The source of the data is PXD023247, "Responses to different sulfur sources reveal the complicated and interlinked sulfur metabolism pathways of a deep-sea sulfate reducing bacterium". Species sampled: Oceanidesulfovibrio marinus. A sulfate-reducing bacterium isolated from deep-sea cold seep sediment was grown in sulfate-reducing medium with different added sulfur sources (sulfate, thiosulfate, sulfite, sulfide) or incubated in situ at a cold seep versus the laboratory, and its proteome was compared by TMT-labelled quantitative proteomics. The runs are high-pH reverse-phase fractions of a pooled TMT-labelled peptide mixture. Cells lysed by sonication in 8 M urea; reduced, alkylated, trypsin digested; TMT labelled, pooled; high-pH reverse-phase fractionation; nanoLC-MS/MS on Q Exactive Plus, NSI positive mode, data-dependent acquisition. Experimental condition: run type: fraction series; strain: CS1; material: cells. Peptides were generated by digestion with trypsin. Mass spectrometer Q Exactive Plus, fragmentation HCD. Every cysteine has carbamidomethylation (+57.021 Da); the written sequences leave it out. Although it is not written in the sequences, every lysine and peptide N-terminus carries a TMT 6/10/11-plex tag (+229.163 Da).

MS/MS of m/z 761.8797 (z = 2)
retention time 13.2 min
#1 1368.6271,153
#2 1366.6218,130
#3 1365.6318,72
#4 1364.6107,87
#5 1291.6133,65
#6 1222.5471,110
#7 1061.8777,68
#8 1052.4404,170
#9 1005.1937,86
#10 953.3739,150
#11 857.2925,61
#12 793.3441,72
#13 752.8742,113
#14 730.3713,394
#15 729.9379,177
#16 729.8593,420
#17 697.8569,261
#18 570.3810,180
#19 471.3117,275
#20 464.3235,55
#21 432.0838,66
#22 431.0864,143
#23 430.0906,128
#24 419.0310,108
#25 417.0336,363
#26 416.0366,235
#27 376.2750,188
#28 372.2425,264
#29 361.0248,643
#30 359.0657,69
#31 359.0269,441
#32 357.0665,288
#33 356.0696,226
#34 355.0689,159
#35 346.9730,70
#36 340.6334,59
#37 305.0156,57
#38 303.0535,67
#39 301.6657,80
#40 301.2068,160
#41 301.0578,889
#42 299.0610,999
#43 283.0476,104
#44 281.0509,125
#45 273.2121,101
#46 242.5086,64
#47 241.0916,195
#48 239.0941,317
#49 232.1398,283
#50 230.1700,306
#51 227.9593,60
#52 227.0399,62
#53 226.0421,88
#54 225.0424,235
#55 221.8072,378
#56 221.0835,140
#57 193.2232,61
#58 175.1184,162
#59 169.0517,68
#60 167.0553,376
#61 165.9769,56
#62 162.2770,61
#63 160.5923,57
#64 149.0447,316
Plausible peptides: {"AAVVCGSGGSSEGR": 0.99}
Mods: only the fixed ones | Molecular formula: C57[13C]4H104N19[15N]O23S | Theoretical neutral mass: 1521.7408 Da | Precursor mass error: +2.6 ppm | Cleavages seen: 7 of 13 | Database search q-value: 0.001 | Residues the ladder does not order: G6-E12
Fragment matches: 175.1184 (y1), 232.1398 (y2), 793.3441 (y9), 953.3739 (y10), 1052.4404 (y11), 1222.5471 (y13), 301.2068 (b1), 372.2425 (b2), 471.3117 (b3), 570.3810 (b4), 1291.6133 (b12), 273.2121 (a1), 752.8742 (prec-H2O(2+)), 230.1700 (whole tag)